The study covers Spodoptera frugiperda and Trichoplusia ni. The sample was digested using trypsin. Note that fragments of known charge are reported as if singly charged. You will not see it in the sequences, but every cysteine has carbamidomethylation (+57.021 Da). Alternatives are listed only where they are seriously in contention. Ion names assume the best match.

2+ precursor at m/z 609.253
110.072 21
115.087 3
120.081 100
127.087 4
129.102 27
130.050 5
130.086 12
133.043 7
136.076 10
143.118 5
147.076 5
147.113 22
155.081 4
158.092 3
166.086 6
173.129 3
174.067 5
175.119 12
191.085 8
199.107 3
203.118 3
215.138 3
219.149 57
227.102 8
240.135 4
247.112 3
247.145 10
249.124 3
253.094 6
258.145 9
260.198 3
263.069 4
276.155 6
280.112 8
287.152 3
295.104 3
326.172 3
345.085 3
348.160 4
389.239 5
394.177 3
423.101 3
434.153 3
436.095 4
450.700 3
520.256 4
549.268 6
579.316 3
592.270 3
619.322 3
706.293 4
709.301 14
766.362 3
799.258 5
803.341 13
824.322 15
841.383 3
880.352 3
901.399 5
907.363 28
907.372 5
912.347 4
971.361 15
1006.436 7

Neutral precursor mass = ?
M = (m/z − 1.00728) × 2 = 1216.491 Da.

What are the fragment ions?
m/z 120.081: imm F
m/z 129.102: y1-H2O+
m/z 130.086: y1-NH3+
m/z 133.043: imm C(cam)
m/z 147.113: y1+
m/z 219.149: a2+
m/z 247.112: internal-VM[Oxidation]
m/z 247.145: b2+
m/z 258.145: y2-H2O+
m/z 263.069: internal-M[Oxidation]D
m/z 276.155: y2+
m/z 389.239: y3+
m/z 394.177: b3+
m/z 423.101: internal-M[Oxidation]DC
m/z 434.153: internal-CCL
m/z 436.095: internal-DCC
m/z 549.268: y4+
m/z 709.301: y5+
m/z 824.322: y6+
m/z 907.363: y7-CH4SO+
m/z 971.361: y7+
m/z 1006.436: y8-CH4SO+

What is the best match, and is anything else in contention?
{"FVM[Oxidation]DCCLEK": "99%"}

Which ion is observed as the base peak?
For m/z 120.081, the assignment is imm F: the immonium ion of phenylalanine.